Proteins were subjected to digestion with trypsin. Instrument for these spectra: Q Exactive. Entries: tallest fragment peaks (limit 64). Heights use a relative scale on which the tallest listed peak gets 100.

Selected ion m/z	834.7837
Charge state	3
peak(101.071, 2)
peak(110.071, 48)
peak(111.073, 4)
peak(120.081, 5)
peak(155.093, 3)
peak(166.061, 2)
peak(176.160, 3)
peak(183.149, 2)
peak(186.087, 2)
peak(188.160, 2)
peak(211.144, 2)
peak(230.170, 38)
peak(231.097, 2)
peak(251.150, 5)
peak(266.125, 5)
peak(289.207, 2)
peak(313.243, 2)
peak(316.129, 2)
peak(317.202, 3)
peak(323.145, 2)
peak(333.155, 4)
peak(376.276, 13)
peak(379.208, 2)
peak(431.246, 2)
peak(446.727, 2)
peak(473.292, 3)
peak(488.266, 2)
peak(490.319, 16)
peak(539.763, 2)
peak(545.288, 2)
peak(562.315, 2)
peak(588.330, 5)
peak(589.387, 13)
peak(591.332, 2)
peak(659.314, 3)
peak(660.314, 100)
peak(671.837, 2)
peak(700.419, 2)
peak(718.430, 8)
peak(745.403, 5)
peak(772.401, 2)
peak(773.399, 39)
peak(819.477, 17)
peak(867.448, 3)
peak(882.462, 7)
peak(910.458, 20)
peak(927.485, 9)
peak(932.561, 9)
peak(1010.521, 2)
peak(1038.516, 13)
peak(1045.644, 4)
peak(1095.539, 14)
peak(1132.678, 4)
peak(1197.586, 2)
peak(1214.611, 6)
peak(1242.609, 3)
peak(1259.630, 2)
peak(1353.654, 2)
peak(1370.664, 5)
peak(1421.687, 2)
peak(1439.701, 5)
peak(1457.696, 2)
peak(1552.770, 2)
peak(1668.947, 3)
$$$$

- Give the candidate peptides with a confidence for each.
  (tmt)-SGGGGDIHQGFQSLLTEVNK(tmt)
Assignment confidence: 0.99

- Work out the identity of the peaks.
  376.276: y_1 +K(tmt)
490.319: y_2 +N
589.387: y_3 +V
718.430: y_4 +E
819.477: y_5 +T
932.561: y_6 +L
1045.644: y_7 +L
1132.678: y_8 +S
317.202: b_1 +(tmt)-S
431.246: b_3 +GG
488.266: b_4 +G
545.288: b_5 +G
660.314: b_6 +D
773.399: b_7 +I
910.458: b_8 +H
1038.516: b_9 +Q
1095.539: b_10 +G
1242.609: b_11 +F
1370.664: b_12 +Q
1457.696: b_13 +S
473.292: y_2-NH3
700.419: y_4-H2O
446.727: b_8-H2O^2
539.763: b_10-NH3^2
1552.770: b_14-H2O
289.207: a_1
745.403: a_7
882.462: a_8
1010.521: a_9
1214.611: a_11
186.087: int QG
231.097: int TE
251.150: int IH
266.125: int HQ
323.145: int HQG
333.155: int QGF
379.208: int IHQ
101.071: imm Q
110.071: imm H
120.081: imm F
230.170: intact tag
111.073: imm H 13C